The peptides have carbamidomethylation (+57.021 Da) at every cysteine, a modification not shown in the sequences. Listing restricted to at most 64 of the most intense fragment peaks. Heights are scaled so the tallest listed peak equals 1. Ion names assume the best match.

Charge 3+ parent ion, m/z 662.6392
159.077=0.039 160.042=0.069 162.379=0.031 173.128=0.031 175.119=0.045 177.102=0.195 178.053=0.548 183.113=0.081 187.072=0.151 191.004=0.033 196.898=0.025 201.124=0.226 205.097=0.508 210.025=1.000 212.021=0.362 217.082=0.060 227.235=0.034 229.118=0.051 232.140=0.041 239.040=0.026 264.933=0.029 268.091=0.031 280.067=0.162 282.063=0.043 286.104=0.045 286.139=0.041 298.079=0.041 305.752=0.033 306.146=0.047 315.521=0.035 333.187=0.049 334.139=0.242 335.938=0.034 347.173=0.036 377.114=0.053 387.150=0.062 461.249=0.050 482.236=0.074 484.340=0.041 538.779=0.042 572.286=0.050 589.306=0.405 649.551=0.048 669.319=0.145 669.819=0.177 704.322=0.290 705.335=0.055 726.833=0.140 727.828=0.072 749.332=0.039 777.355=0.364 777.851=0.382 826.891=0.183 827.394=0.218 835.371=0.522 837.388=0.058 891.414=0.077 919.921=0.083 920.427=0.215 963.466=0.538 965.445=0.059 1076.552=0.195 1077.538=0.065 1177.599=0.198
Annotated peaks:
- y8, 963.466
- y7, 835.371
- b2, 205.097
- y5, 589.306
- y13++ isotope, 777.851
- y13++, 777.355
- b3, 334.139
- int. VT, 201.124
- y14++ isotope, 827.394
- y10, 1177.599
- a2, 177.102
- y9, 1076.552
- y14++, 826.891
- y11++ isotope, 669.819
- int. GE, 187.072
- y11++, 669.319
- y12++, 726.833
- y16++, 919.921
- int. VT-H2O, 183.113
- y15++, 891.414
- y8++, 482.236
- int. TD, 217.082
- int. TDC, 377.114
- int. EV, 229.118
- y4, 461.249
- y3, 333.187
- a3, 306.146
- y1, 175.119
- y9++, 538.779
- y2, 232.140
- int. GEV, 286.139
- int. TG, 159.077
- int. VT-CO, 173.128
First choice: FGEVTDCTIKMDQQTGR - 99%
Mods: only the fixed ones | Molecular formula: C81H132N24O30S2 | Mass error: -1.3 ppm | Explained intensity: 61% | Cleavages seen: 15 of 16 | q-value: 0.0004 | Measured neutral mass: 1984.896 Da | Order not fixed by the main ion series: M11-D12

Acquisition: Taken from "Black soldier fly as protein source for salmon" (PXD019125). The sample is from Salmo salar. The study tested how diets with graded levels of black soldier fly larvae meal or paste, replacing part of the protein of a fishmeal and plant protein control diet, affect gut health, immune response and the skin mucus proteome of pre-smolt Atlantic salmon. Seven diets (two controls, three larvae meal levels, two larvae paste levels) were fed to triplicate tanks for seven weeks, and skin mucus from three fish per diet was analysed by label-free proteomics. Skin mucus soluble protein (20 µg in PBS, pH 8 with ammonium bicarbonate) digested with trypsin overnight; nanoLC (Ultimate 3000) coupled to Q Exactive LC-MS/MS; MaxQuant label-free (MaxLFQ) quantification against salmon proteome. Recorded for this sample: material: skin mucus; time: 7 weeks of feeding. Digestion was done with trypsin. Instrument = Q Exactive; fragmentation = HCD.